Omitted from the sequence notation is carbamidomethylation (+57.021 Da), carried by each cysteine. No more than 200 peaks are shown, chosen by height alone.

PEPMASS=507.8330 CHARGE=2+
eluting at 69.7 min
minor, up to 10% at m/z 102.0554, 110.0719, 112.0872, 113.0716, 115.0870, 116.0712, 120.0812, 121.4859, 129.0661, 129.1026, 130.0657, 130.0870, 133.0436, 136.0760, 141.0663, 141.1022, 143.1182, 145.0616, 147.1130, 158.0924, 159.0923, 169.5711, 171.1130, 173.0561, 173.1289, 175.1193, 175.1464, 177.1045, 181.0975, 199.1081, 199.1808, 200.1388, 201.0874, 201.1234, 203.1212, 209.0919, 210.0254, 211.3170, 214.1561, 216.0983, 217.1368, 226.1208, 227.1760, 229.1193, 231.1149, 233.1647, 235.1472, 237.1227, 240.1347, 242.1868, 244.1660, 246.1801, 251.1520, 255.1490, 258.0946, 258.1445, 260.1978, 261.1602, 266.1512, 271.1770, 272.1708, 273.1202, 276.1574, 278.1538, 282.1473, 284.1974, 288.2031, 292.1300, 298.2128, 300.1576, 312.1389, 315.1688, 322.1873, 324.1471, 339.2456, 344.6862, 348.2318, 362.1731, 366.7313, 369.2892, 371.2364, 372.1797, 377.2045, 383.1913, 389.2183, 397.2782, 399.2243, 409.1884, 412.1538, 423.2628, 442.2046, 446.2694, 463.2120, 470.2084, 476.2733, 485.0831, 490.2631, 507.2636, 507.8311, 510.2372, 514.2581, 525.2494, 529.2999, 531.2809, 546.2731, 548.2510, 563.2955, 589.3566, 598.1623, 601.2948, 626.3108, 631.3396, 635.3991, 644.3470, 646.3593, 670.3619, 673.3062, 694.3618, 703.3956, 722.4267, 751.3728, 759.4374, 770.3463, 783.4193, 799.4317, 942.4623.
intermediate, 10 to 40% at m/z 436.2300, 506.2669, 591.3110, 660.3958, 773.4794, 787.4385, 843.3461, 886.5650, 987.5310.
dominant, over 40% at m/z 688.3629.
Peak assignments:
147.1130: y1 +K
276.1574: y2 +E
377.2045: y3 +T
476.2733: y4 +V
589.3566: y5 +L
660.3958: y6 +A
773.4794: y7 +L
886.5650: y8 +L
242.1868: b2 +KL
129.1026: y1-H2O
130.0870: y1-NH3
258.1445: y2-H2O
322.1873: y6-NH3 2+
507.8311: precursor 2+
102.0554: imm(E)
Candidate sequences:
#1 KLLALVTEK, 99%
Elemental formula: C47H87N11O13
Calculated monoisotopic mass: 1013.6485 Da
Precursor error: +2.9 ppm
Share of listed intensity explained: 18%
Bonds covered: 8 of 8
From protein: glutamine--tRNA ligase (BN1205_007070, B6KTZ0)
Location: 518-526
Observed mass: 1013.651 Da
Order not fixed by the main ion series: none

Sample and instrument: The study's record names Homo sapiens and Toxoplasma gondii RH. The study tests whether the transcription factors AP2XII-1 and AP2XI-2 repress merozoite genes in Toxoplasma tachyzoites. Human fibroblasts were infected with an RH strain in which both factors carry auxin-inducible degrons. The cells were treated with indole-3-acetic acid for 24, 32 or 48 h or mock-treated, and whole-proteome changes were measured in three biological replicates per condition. The sample: strain: RH AP2XII-1 mAID / AP2XI-2 mAID; material: infected human foreskin fibroblast cells; genotype: AP2XII-1 and AP2XI-2 conditional double knockdown (auxin-inducible degron); treatment: indole-3-acetic acid (AP2 depletion); time: 48 h; medium: DMEM with 10% fetal bovine serum. Digestion: trypsin. Tandem mass spectra were obtained on Q Exactive HF.